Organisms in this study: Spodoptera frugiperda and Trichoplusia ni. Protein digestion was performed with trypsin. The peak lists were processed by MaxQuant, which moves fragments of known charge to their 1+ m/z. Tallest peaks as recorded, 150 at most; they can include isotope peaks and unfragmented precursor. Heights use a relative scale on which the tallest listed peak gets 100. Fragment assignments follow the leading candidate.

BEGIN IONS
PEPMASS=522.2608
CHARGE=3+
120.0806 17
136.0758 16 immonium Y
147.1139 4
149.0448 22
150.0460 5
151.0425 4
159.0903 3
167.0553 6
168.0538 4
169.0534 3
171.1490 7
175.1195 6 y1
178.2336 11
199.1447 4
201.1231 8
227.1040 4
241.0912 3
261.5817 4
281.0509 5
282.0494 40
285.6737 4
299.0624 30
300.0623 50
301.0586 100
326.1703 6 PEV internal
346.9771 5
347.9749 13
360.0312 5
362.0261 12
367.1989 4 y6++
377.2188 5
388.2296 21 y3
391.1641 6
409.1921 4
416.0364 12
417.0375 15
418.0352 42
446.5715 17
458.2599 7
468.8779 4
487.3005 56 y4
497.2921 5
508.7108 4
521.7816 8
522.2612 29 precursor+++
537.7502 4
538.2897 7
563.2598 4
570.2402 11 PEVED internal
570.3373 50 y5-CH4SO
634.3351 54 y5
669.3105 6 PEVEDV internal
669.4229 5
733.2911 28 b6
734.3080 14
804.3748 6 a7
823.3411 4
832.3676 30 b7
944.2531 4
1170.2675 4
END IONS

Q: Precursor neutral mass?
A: The calculation (m/z − 1.00728) × 3 returns 1563.761 Da.

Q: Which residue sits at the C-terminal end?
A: Arginine (R)

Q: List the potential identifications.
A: YPEVEDVVM[+15.9949]VNVR
Confidence: very high
Close rivals: none close